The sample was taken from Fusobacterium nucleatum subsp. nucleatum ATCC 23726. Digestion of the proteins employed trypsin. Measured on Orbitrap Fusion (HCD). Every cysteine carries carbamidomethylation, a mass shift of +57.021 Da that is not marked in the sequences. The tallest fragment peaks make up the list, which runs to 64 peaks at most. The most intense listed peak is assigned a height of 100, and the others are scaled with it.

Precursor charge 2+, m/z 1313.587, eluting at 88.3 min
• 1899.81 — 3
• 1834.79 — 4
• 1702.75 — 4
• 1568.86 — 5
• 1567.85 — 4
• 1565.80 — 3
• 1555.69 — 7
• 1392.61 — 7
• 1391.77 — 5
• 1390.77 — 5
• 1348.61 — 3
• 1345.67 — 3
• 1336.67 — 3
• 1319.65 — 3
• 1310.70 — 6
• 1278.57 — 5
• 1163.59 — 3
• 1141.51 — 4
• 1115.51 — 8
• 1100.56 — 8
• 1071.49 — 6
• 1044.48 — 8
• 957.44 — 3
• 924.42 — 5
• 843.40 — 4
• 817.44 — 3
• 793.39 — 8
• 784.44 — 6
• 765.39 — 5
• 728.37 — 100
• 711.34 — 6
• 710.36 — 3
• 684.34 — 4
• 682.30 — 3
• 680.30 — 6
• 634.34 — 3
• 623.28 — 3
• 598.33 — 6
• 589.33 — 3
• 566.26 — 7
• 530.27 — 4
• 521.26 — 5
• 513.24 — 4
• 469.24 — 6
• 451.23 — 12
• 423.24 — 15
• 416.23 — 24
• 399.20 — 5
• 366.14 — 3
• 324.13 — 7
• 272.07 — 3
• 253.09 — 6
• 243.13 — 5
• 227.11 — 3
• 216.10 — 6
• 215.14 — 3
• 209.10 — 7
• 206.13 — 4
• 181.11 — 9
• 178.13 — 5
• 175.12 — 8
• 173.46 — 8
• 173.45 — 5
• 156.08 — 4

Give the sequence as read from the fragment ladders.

From precursor m/z 1313.587 and charge 2+, the neutral mass comes to 2625.159 Da.

y series, C-terminal end first, starting from the mass of water plus a proton (19.018):
y1 175.12: +156.10 = R
y 416.23: +241.11 = an open gap
y 530.27: +114.04 = N
y 728.37: +198.10 = tentatively P + T, order unknown
y 843.40: +115.03 = D
y 957.44: +114.04 = N
y 1044.48: +87.04 = S
y 1115.51: +71.03 = A
y 1278.57: +163.06 = Y
y 1392.61: +114.04 = N
y 1555.69: +163.08 = Y
y 1702.75: +147.06 = F
Remaining mass between the last y ion and MH+: 923.42 = an open gap

b fragments, read from the N-terminus, starting with one proton (1.007):
b2 243.13: +242.12 = tentatively E + L/I, or K + N, order unknown
b4 451.23: +208.10 = tentatively A + H, order unknown
b5 566.26: +115.03 = maybe D
b6 623.28: +57.02 = G
b7 680.30: +57.02 = G
b8 793.39: +113.09 = L/I
b9 924.42: +131.03 = M
b10 1071.49: +147.07 = F
b12 1348.61: +277.12 = tentatively N + Y, order unknown

The steps fix [242.12 Da][208.10 Da][115.03 Da]GGLMFYNYASND[198.10 Da]N[241.11 Da]R, where a mass stands for residues that they leave open. Mass does not tell L from I, so L stands for either.

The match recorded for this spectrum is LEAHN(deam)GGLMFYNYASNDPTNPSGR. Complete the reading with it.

LE accounts for the 242.12 gap (calc. 242.127).
AH accounts for the 208.10 gap (calc. 208.096).
N(deam) accounts for the 115.03 gap (calc. 115.027).
PT accounts for the 198.10 gap (calc. 198.100).
PSG accounts for the 241.11 gap (calc. 241.106).
Its calculated mass is 2625.155 Da, and the precursor gives 2625.159.

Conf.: 0.99
Peak annotations: 728.37: y7, 416.23: y4, 423.24: a4, 451.23: b4, 181.11: int(AH-CO), 1044.48: y10, 175.12: y1, 793.39: b8, 1115.51: y11, 209.10: int(AH), 1555.69: y14, 1392.61: y13, 566.26: b5, 324.13: int(AHN(deam)), 1071.49: b10, 253.09: int(HN(deam)), 680.30: b7, 216.10: int(TN), 711.34: y7-NH3, 765.39: a8, 924.42: b9, 399.20: y4-NH3, 1278.57: y12, 243.13: b2, 530.27: y5, 513.24: y5-NH3, 1702.75: y15, 843.40: y8, 957.44: y9, 710.36: y7-H2O, 215.14: a2, 623.28: b6, 1348.61: b12